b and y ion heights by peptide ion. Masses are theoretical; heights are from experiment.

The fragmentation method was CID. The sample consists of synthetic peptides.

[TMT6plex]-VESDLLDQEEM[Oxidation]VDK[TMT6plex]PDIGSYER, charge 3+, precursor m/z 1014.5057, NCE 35
458.281 ... 29 [b_2]
611.278 ... 29 [y_5]
647.354 ... 999 [y_9++]
660.340 ... 171 [b_4]
724.362 ... 485 [y_6]
773.424 ... 29 [b_5]
827.919 ... 29 [y_12++]
839.389 ... 29 [y_7]
886.508 ... 57 [b_6]
892.440 ... 57 [y_13++]
936.442 ... 114 [y_8]
1001.535 ... 143 [b_7]
1053.537 ... 86 [b_14++]
1129.594 ... 29 [b_8]
1159.577 ... 371 [b_16++]
1191.589 ... 114 [y_18++]
1258.636 ... 29 [b_9]
1293.700 ... 86 [y_9]
1357.139 ... 29 [y_21++]
1387.679 ... 57 [b_10]
1434.199 ... 86 [b_21++]
1748.810 ... 114 [b_13]

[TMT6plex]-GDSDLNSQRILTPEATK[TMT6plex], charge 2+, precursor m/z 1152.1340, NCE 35
376.276 ... 115 [y_1]
402.219 ... 161 [b_2]
477.323 ... 126 [y_2]
489.251 ... 34 [b_3]
548.361 ... 321 [y_3]
604.278 ... 436 [b_4]
677.403 ... 34 [y_4]
693.419 ... 11 [y_10++]
714.886 ... 11 [b_11++]
717.362 ... 57 [b_5]
736.935 ... 23 [y_11++]
765.410 ... 23 [b_12++]
774.456 ... 827 [y_5]
793.957 ... 34 [y_12++]
813.936 ... 11 [b_13++]
831.405 ... 126 [b_6]
850.499 ... 838 [y_13++]
875.504 ... 310 [y_6]
878.457 ... 172 [b_14++]
908.012 ... 80 [y_14++]
913.976 ... 23 [b_15++]
918.437 ... 46 [b_7]
951.528 ... 999 [y_15++]
964.500 ... 69 [b_16++]
988.588 ... 149 [y_7]
1009.042 ... 80 [y_16++]
1046.495 ... 69 [b_8]
1101.672 ... 138 [y_8]
1202.596 ... 103 [b_9]
1257.773 ... 69 [y_9]
1315.680 ... 80 [b_10]
1385.831 ... 57 [y_10]
1428.764 ... 264 [b_11]
1472.863 ... 92 [y_11]
1529.812 ... 344 [b_12]
1586.906 ... 69 [y_12]
1699.990 ... 425 [y_13]
1755.907 ... 310 [b_14]
1815.017 ... 23 [y_14]
1826.945 ... 69 [b_15]
1902.049 ... 172 [y_15]
1927.992 ... 92 [b_16]

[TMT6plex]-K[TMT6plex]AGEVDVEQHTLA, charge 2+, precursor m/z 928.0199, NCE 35
349.677 ... 10 [y_6++]
441.246 ... 30 [y_4]
529.816 ... 70 [b_6++]
569.304 ... 40 [y_5]
579.350 ... 20 [b_7++]
587.428 ... 70 [b_1]
643.871 ... 40 [b_8++]
658.465 ... 30 [b_2]
698.347 ... 30 [y_6]
707.901 ... 330 [b_9++]
715.487 ... 20 [b_3]
776.430 ... 480 [b_10++]
797.415 ... 80 [y_7]
826.954 ... 380 [b_11++]
844.529 ... 70 [b_4]
883.496 ... 999 [b_12++]
912.442 ... 20 [y_8]
943.598 ... 120 [b_5]
1011.511 ... 10 [y_9]
1058.625 ... 290 [b_6]
1157.693 ... 90 [b_7]
1197.575 ... 10 [y_11]
1268.612 ... 20 [y_12]
1286.736 ... 200 [b_8]
1414.794 ... 200 [b_9]

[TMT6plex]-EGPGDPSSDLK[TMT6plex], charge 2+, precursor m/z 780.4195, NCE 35
359.213 ... 80 [b_1]
376.276 ... 50 [y_1]
416.234 ... 30 [b_2]
489.360 ... 290 [y_2]
570.308 ... 20 [b_4]
601.317 ... 10 [y_10++]
604.387 ... 20 [y_3]
685.335 ... 999 [b_5]
691.419 ... 30 [y_4]
869.420 ... 20 [b_7]
875.504 ... 889 [y_6]
990.531 ... 10 [y_7]
1071.479 ... 180 [b_9]
1144.605 ... 30 [y_9]
1184.563 ... 30 [b_10]
1201.626 ... 60 [y_10]